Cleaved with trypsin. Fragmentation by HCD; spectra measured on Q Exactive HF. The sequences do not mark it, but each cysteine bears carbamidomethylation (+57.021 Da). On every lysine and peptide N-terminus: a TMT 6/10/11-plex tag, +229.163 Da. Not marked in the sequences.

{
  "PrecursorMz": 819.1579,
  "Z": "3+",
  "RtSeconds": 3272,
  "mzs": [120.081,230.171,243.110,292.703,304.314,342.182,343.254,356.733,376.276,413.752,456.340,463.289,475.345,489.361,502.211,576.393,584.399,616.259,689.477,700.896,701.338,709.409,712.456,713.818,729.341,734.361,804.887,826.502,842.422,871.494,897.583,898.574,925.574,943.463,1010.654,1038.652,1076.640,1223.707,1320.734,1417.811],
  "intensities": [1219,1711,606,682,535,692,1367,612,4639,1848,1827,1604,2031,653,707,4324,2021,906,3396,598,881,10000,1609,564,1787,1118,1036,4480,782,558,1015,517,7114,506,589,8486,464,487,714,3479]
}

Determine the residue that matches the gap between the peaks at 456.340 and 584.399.
For a gap of 128.059, the match is glutamine (Q), with residue mass 128.059.

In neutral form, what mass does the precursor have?
2454.452 Da, the result of (m/z minus 1.00728) times 3.

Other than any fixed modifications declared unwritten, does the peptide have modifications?
None.

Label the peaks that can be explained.
y1 = 376.276; y2 = 475.345; y3 = 576.393; y4 = 689.477; y7 = 1076.640; y8 = 1223.707; y10 = 1417.811; y10^2 = 709.409; b1 = 343.254; b2 = 456.340; b3 = 584.399; b4 = 712.456; b5 = 826.502; b6 = 925.574; b7 = 1038.652; y10-NH3^2 = 700.896; a7 = 1010.654; int(QN) = 243.110; int(PPF) = 342.182; int(PPFC) = 502.211; int(PPFCN) = 616.259; int(PPFCNL) = 729.341; Imm-F = 120.081; cleaved tag = 230.171

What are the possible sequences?
LIQQNVIPPFCNLLTVK [almost certain, 99%]

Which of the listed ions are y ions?
y1, y2, y3, y4, y7, y8 and y10.

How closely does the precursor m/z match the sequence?
+3.3 ppm, based on a calculated m/z of 819.1552.